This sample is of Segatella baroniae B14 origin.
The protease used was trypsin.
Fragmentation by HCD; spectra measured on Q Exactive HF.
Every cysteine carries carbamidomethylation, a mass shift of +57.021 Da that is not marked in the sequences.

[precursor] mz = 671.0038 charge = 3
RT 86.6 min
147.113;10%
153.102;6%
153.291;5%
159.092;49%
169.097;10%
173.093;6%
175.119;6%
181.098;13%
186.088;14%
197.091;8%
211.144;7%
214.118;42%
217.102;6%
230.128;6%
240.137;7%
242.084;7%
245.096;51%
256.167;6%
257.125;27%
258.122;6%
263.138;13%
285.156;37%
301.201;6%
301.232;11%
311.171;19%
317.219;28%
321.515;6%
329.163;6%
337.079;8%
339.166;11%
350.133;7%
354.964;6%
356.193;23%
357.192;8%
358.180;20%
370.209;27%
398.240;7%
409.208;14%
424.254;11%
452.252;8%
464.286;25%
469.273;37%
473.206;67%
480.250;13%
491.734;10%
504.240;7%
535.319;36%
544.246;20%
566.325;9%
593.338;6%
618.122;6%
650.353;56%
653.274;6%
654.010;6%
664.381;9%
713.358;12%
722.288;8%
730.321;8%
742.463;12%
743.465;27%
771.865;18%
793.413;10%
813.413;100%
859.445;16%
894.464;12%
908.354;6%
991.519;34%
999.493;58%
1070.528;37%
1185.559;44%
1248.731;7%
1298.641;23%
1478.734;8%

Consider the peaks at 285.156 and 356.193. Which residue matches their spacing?
Observed difference: 71.037. Matching residue: alanine (A). Residue mass: 71.037.

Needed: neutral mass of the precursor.
It is 2009.990 Da, since (m/z − 1.00728) × 3 gives that value.

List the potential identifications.
1) VNAALPM[+15.9949]IDAWYDAFGIK	99%

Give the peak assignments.
147.113 y1, 159.092 immonium W, 186.088 NA internal, 197.091 b2-NH3, 211.144 LP internal, 214.118 b2, 217.102 PM[+15.9949]-CO internal, 230.128 AW-CO internal, 245.096 PM[+15.9949] internal, 256.167 AAL internal, 257.125 NAA internal, 258.122 AW internal, 285.156 b3, 317.219 y3, 339.166 b4-NH3, 350.133 YDA internal, 356.193 b4, 358.180 LPM[+15.9949] internal, 370.209 NAAL internal, 452.252 b5-NH3, 464.286 y4, 469.273 b5, 473.206 PM[+15.9949]ID internal, 491.734 y8-NH3²⁺, 535.319 y5, 544.246 PM[+15.9949]IDA internal, 566.325 b6, 650.353 y6, 713.358 b7, 730.321 PM[+15.9949]IDAW internal, 771.865 y13²⁺, 813.413 y7, 999.493 y8, 1070.528 y9, 1185.559 y10, 1298.641 y11, 1478.734 y13-CH4SO

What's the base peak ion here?
Ion y7 is the peak at m/z 813.413: the last 7 residues (YDAFGIK), charge 1+.

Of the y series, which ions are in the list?
y1, y3, y4, y5, y6, y7, y8, y9, y10, y11 and y13.